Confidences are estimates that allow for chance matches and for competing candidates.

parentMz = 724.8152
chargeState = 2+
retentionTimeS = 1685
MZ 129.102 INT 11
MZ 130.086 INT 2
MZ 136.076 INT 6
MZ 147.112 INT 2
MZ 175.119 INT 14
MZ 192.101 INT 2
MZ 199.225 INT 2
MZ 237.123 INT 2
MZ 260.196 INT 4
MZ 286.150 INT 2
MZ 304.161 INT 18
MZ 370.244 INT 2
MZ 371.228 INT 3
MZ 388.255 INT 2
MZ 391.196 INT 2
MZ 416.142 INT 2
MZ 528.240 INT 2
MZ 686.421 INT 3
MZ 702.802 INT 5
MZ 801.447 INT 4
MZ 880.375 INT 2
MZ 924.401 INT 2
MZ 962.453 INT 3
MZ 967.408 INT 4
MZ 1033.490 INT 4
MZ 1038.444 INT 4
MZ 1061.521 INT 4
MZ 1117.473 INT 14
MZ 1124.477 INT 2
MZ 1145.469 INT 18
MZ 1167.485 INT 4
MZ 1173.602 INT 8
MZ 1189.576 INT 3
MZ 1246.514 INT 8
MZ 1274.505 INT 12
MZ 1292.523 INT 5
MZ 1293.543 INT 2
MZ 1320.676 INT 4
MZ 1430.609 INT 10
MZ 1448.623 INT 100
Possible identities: {"THNEETASTSSER": 0.45}
Measured neutral mass: 1447.616 Da
Labelled peaks:
ion	m/z
y1	175.119
y2	304.161
y3	391.196
b11	1145.469
b12	1274.505
y2-H2O	286.150
a11	1117.473
a12	1246.514
parent	1448.623
Probably mixed in: KFDEKDQAVQLK, 2+, precursor 724.89. Ions: y1 147.112, y2 260.196, y3 388.255, y6 686.421, y7 801.447, b8 962.453, b9 1061.521, y10 1173.602, b10 1189.576, y11 1320.676

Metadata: The biological material was derived from Schistosoma mansoni. Sample details: material: esophageal fragment of adult worm; time: adult, 45 days after mouse infection. Proteolytic enzyme: trypsin. Acquired on Q Exactive HF.